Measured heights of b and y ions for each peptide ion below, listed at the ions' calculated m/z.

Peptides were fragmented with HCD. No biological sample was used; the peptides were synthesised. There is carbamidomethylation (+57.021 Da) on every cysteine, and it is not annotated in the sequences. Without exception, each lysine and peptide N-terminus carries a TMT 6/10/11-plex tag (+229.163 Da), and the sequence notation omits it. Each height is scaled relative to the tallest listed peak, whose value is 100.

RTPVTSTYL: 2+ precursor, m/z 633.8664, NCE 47
> {132.102, 35} "y1"
> {295.165, 59} "y2"
> {342.224, 41} "b4(2+)"
> {386.271, 100} "b1"
> {392.748, 59} "b5(2+)"
> {436.264, 50} "b6(2+)"
> {486.787, 10} "b7(2+)"
> {487.319, 18} "b2"
> {584.372, 10} "b3"
> {683.440, 21} "b4"
> {784.488, 16} "b5"
> {871.520, 16} "b6"
> {972.568, 5} "b7"

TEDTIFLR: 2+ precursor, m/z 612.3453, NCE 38
> {175.119, 100} "y1"
> {288.203, 9} "y2"
> {331.218, 12} "b1"
> {435.271, 8} "y3"
> {460.260, 12} "b2"
> {548.355, 5} "y4"
> {575.287, 59} "b3"
> {649.403, 59} "y5"
> {676.335, 50} "b4"
> {764.430, 10} "y6"
> {789.419, 46} "b5"
> {893.473, 8} "y7"
> {936.488, 26} "b6"
> {1049.572, 12} "b7"

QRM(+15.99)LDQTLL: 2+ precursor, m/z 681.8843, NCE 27
> {132.102, 2} "y1"
> {245.186, 8} "y2"
> {346.234, 2} "y3"
> {358.229, 2} "b1"
> {387.728, 3} "b4(2+)"
> {445.242, 78} "b5(2+)"
> {474.292, 7} "y4"
> {509.271, 10} "b6(2+)"
> {514.330, 3} "b2"
> {559.795, 43} "b7(2+)"
> {616.337, 100} "b8(2+)"
> {774.449, 2} "b4"
> {889.476, 8} "b5"
> {1005.540, 1} "y8"
> {1017.535, 2} "b6"
> {1118.583, 3} "b7"

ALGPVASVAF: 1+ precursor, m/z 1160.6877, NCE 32
> {237.123, 2} "y2"
> {301.207, 55} "b1"
> {414.291, 72} "b2"
> {471.313, 71} "b3"
> {568.366, 12} "b4"
> {667.434, 86} "b5"
> {690.382, 5} "y7"
> {738.471, 89} "b6"
> {747.404, 4} "y8"
> {825.503, 100} "b7"
> {860.488, 3} "y9"
> {924.572, 53} "b8"
> {995.609, 40} "b9"

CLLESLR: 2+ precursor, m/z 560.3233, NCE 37
> {175.119, 100} "y1"
> {288.203, 6} "y2"
> {309.184, 2} "y5(2+)"
> {375.235, 48} "y3"
> {390.201, 36} "b1"
> {503.285, 41} "b2"
> {504.278, 13} "y4"
> {616.369, 35} "b3"
> {617.362, 19} "y5"
> {730.446, 15} "y6"
> {745.412, 45} "b4"
> {832.444, 32} "b5"
> {945.528, 8} "b6"

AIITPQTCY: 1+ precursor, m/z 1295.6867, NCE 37
> {301.207, 71} "b1"
> {342.112, 4} "y2"
> {414.291, 100} "b2"
> {443.159, 3} "y3"
> {527.375, 63} "b3"
> {628.423, 31} "b4"
> {668.271, 5} "y5"
> {853.534, 3} "b6"

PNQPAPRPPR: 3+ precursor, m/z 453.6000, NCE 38
> {175.119, 56} "y1"
> {369.224, 41} "y3"
> {395.738, 9} "y7(2+)"
> {441.266, 50} "b2"
> {459.767, 13} "y8(2+)"
> {495.788, 7} "b7(2+)"
> {516.789, 9} "y9(2+)"
> {569.324, 100} "b3"
> {622.378, 11} "y5"
> {693.415, 6} "y6"
> {737.414, 7} "b5"
> {790.468, 23} "y7"

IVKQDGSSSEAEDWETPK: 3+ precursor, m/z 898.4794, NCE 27
> {343.254, 7} "b1"
> {376.276, 9} "y1"
> {400.294, 3} "b3(2+)"
> {442.323, 3} "b2"
> {464.323, 3} "b4(2+)"
> {473.328, 66} "y2"
> {521.837, 76} "b5(2+)"
> {550.347, 2} "b6(2+)"
> {574.376, 32} "y3"
> {593.863, 6} "b7(2+)"
> {637.379, 7} "b8(2+)"
> {680.895, 8} "b9(2+)"
> {703.419, 21} "y4"
> {745.417, 30} "b10(2+)"
> {780.935, 21} "b11(2+)"
> {845.457, 32} "b12(2+)"
> {889.498, 38} "y5"
> {902.970, 100} "b13(2+)"
> {996.010, 16} "b14(2+)"
> {1004.525, 10} "y6"
> {1042.666, 3} "b5"
> {1060.531, 28} "b15(2+)"
> {1111.055, 21} "b16(2+)"
> {1133.568, 5} "y7"
> {1176.092, 4} "y17(2+)"
> {1204.605, 3} "y8"
> {1651.765, 4} "y13"